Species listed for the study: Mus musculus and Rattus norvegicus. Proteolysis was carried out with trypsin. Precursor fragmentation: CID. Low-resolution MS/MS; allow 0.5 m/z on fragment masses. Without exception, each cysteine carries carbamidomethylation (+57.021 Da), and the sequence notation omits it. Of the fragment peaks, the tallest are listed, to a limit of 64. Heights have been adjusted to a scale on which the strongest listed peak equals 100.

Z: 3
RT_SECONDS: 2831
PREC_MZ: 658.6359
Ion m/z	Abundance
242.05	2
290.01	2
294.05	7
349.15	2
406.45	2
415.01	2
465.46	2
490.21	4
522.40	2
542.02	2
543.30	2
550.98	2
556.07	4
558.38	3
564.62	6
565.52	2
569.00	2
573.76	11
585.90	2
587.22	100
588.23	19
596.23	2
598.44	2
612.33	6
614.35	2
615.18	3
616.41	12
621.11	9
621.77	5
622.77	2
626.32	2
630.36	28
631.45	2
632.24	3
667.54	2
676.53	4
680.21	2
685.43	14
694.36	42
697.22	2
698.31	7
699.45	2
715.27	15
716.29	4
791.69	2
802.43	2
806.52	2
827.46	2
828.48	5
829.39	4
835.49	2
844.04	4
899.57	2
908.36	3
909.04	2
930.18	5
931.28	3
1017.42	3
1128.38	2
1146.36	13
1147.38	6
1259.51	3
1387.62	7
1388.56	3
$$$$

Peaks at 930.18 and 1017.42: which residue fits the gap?
With a residue mass of 87.03, serine (S) matches the gap of 87.24.

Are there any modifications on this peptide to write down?
None.

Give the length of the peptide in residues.
Residue count: 17.

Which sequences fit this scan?
SAECLHMTSELQPSLDR, probability 0.99

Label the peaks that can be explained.
587.22 [y5], 694.36 [b12 2+], 630.36 [b11 2+], 588.23 [y5 iso1], 715.27 [y6], 685.43 [b12-H2O 2+], 1146.36 [b10], 573.76 [b10 2+ or y10 2+], 621.11 [b11-H2O 2+], 1387.62 [b12], 1147.38 [b10 iso1], 930.18 [b8], 828.48 [y7], 490.21 [y4], 844.04 [y14 2+], 716.29 [y6 iso1], 1017.42 [b9], 1388.56 [b12 iso1], 908.36 [y15 2+], 1259.51 [b11], 931.28 [b8 iso1], 543.30 [b5-H2O], 680.21 [b6-H2O]

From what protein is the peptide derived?
Regulating synaptic membrane exocytosis protein 1 (Rims1, Q99NE5, Mus musculus), residues 866 to 882.